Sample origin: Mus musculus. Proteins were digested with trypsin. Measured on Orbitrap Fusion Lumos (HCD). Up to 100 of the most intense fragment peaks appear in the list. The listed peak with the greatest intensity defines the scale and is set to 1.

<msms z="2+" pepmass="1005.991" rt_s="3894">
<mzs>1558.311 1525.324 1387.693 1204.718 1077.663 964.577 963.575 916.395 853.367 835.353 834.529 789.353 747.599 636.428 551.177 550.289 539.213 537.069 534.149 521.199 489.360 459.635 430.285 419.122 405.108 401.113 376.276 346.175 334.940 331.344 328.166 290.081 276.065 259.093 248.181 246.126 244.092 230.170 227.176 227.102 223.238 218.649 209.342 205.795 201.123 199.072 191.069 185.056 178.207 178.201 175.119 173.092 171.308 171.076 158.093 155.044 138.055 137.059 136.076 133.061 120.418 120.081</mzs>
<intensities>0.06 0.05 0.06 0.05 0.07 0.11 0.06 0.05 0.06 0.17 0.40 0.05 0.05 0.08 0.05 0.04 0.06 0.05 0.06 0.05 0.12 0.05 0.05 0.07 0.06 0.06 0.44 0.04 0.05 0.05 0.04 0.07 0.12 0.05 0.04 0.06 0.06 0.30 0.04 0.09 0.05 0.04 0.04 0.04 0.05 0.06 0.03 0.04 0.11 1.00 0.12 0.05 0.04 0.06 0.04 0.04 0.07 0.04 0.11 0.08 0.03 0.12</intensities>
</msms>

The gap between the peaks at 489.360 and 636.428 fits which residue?
A difference of 147.068 is observed; it matches phenylalanine (F), residue mass 147.068.

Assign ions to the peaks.
y(1) 376.276
y(2) 489.360
y(3) 636.428
y(5) 834.529
y(6) 963.575
y(8) 1204.718
b(2) 276.065
b(3) 405.108
b(4) 534.149
int(PTF-18) 328.166
int(PTF) 346.175
int(C[Carbamidomethyl]EE-18) 401.113
int(C[Carbamidomethyl]EE) 419.122
imm(F) 120.081
whole tag 230.170

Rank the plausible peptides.
DC[Carbamidomethyl]EEC[Carbamidomethyl]IQLEPTFIK[TMT6plex] 0.99

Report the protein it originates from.
Stress-induced-phosphoprotein 1 (Stip1, Q60864), residues 416 to 429.